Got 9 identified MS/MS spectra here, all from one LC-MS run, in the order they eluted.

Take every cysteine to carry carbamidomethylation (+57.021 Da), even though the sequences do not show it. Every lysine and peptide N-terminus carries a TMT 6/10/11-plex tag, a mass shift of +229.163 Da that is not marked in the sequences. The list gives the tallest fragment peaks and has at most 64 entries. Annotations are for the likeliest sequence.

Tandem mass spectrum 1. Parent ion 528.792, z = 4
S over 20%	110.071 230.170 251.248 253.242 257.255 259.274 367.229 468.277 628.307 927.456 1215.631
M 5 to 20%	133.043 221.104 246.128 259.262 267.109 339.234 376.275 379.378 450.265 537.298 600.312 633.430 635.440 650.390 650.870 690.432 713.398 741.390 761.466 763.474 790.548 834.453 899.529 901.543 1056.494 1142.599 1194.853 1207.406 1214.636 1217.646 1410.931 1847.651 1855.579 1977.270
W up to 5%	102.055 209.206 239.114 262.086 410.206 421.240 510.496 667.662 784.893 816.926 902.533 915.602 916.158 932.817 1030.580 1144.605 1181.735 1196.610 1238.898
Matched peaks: 376.28: y1, 790.55: y3, 650.87: y7++, 367.23: b1, 468.28: b2, 628.31: b3, 741.39: b4, 927.46: b6, 1056.49: b7, 450.27: b2-H2O, 339.23: a1, 600.31: a3, 713.40: a4, 102.06: Imm-E, 110.07: Imm-H, 133.04: Imm-C(cam), 230.17: cleaved tag
Potential peptides:
  HTCIADEHEGKK	0.99
Theoretical neutral mass: 2111.1402 Da; Intensity explained: 35%; Organism: Mytilus galloprovincialis; Order taken from the database: H8-E9, G10-K11

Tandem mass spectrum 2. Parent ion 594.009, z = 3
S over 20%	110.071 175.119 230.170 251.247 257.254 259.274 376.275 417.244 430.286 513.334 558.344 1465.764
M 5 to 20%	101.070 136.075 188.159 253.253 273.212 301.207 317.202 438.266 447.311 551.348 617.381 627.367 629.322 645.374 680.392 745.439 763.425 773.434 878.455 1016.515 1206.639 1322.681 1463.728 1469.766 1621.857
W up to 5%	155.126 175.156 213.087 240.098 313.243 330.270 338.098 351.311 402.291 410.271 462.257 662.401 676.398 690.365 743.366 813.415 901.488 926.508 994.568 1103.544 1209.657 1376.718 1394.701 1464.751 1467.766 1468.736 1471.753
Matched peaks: 175.12: y1, 417.24: y3, 629.32: y5, 743.37: y6, 301.21: b1, 438.27: b2, 551.35: b3, 680.39: b4, 273.21: a1, 410.27: a2, 110.07: Imm-H, 230.17: cleaved tag
Potential peptides:
  AHLEKNPDLER	0.90
Theoretical neutral mass: 1779.0045 Da; Intensity explained: 21%; Order taken from the database: P7-D8, L9-E10

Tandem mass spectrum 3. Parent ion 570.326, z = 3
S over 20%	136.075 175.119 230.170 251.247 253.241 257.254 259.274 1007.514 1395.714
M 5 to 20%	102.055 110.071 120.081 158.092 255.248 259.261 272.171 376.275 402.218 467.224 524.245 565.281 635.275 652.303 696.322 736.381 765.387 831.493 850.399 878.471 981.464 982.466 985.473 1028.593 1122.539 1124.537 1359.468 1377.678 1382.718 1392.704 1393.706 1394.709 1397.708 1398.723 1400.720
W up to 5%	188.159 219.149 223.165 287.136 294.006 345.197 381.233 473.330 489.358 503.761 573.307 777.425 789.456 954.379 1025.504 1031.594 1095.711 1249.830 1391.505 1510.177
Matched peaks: 175.12: y1, 467.22: y3, 524.25: y4, 652.30: y5, 765.39: y6, 878.47: y7, 1007.51: y8, 1122.54: y9, 831.49: b3, 158.09: y1-NH3, 287.14: y2-NH3, 635.28: y5-NH3, 102.06: Imm-E, 136.08: Imm-Y, 230.17: cleaved tag
Potential peptides:
  KDELLQGYER	0.99
Theoretical neutral mass: 1707.9561 Da; Intensity explained: 24%; Organism: Mytilus galloprovincialis; Order taken from the database: Y8-E9

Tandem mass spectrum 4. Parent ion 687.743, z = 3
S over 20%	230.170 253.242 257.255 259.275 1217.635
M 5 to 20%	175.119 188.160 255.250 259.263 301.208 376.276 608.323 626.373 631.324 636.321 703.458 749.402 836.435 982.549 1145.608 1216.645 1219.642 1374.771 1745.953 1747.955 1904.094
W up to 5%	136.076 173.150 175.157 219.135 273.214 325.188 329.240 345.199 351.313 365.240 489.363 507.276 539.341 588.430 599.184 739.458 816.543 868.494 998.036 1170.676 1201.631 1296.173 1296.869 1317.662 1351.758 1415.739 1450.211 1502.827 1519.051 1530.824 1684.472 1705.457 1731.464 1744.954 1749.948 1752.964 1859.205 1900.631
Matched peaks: 376.28: y1, 489.36: y2, 588.43: y3, 703.46: y4, 816.54: y5, 301.21: b1, 631.32: b5, 273.21: a1, 230.17: cleaved tag
Potential peptides:
  ASAGDEKQIDVIK	0.90
Theoretical neutral mass: 2060.2086 Da; Intensity explained: 17%; Organism: Mytilus galloprovincialis; Order taken from the database: S2-D5, E6-Q8

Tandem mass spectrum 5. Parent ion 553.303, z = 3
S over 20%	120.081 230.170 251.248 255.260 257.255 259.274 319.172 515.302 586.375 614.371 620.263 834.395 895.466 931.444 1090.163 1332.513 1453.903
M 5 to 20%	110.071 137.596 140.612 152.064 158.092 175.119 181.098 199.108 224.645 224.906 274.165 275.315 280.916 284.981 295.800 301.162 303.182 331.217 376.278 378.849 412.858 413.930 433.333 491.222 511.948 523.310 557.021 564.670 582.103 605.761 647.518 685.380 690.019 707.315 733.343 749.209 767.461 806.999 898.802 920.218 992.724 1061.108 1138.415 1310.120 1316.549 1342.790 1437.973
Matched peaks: 175.12: y1, 319.17: y3, 491.22: y5, 620.26: y6, 733.34: y7, 834.40: y8, 931.44: y9, 331.22: b1, 515.30: b3, 614.37: b4, 158.09: y1-NH3, 301.16: y3-H2O, 586.38: a4, 230.17: cleaved tag
Potential peptides:
  TPSVIPTLEGDSGR	0.99
Theoretical neutral mass: 1656.8886 Da; Intensity explained: 37%; Order taken from the database: P2-S3, G10-D11, S12-G13

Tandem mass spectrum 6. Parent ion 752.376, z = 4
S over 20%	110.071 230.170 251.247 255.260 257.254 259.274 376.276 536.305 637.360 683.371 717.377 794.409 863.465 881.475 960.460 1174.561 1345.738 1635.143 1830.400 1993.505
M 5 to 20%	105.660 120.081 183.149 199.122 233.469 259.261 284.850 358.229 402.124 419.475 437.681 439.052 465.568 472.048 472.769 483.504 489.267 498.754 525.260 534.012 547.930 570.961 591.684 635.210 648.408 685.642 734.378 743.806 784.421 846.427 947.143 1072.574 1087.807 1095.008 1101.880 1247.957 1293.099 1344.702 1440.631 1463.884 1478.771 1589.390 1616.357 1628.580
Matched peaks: 376.28: y1, 536.31: y2, 683.37: y3, 784.42: y4, 881.48: y5, 358.23: b1, 489.27: b2, 717.38: b4, 846.43: b5, 960.46: b6, 1174.56: b8, 863.47: y5-H2O, 110.07: Imm-H, 120.08: Imm-F, 230.17: cleaved tag
Potential peptides:
  QMLDENVDHEYAPISGPPTFCK	0.99
Theoretical neutral mass: 3005.4669 Da; Intensity explained: 37%; Organism: Mytilus galloprovincialis; Order taken from the database: L3-D4, V7-D8, H9-P17

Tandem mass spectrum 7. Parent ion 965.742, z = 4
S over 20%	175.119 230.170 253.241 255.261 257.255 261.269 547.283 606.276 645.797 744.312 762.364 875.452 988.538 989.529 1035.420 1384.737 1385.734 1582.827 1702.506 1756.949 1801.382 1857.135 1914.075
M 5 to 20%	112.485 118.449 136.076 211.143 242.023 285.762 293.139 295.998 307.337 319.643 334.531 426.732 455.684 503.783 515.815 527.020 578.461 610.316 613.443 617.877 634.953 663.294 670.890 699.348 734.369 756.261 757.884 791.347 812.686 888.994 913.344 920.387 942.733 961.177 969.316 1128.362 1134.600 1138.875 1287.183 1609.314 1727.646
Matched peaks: 175.12: y1, 547.28: y5, 791.35: y7, 920.39: y8, 1035.42: y9, 645.80: y11++, 606.28: b3, 663.29: b4, 762.36: b5, 875.45: b6, 988.54: b7, 734.37: a5, 136.08: Imm-Y, 230.17: cleaved tag
Potential peptides:
  CTDGVLLLTAYPRPIMVEPVDVRDEEDGVSER	0.90
Theoretical neutral mass: 3858.9335 Da; Intensity explained: 35%; Organism: Mytilus galloprovincialis; Order taken from the database: C1-D3, L8-D21, V22-R23, E26-D27, G28-E31

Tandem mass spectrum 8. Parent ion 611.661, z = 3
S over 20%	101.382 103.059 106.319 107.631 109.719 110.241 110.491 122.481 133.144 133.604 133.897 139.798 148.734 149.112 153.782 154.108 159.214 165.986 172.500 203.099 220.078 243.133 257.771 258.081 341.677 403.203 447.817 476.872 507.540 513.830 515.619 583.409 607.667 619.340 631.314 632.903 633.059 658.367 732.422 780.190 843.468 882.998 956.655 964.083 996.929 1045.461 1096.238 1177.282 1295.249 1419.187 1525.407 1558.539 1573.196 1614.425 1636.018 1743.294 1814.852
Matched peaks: 403.20: y3, 631.31: y5, 843.47: y7, 619.34: b3, 732.42: b4
Potential peptides:
  FQNLEELVLDNNR	0.90
Theoretical neutral mass: 1831.9631 Da; Intensity explained: 14%; Organism: Mytilus galloprovincialis; Order taken from the database: F1-N3, L7-V8, L9-D10, N11-R13

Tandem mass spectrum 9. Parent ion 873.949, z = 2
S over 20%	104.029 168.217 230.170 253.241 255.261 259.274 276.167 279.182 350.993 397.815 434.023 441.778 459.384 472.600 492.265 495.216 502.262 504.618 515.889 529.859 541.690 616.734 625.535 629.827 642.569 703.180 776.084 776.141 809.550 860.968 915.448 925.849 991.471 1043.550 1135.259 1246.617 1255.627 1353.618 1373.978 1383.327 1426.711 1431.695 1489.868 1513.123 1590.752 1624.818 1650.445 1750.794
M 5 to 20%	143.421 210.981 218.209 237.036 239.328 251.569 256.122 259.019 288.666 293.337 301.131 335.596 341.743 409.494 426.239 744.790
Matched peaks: 276.17: y2, 502.26: y4, 1043.55: y8, 1255.63: y10, 492.27: b2, 1353.62: y11-NH3, 230.17: cleaved tag
Potential peptides:
  FDPDEWLLPETR	0.90
Theoretical neutral mass: 1745.8827 Da; Intensity explained: 20%; Organism: Mytilus galloprovincialis; Order taken from the database: F1-D2, P3-D4, E5-L8, P9-E10, T11-R12

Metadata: Species sampled: Mytilus galloprovincialis. The peptides come from proteins digested with trypsin. These spectra were measured on LTQ Orbitrap Elite.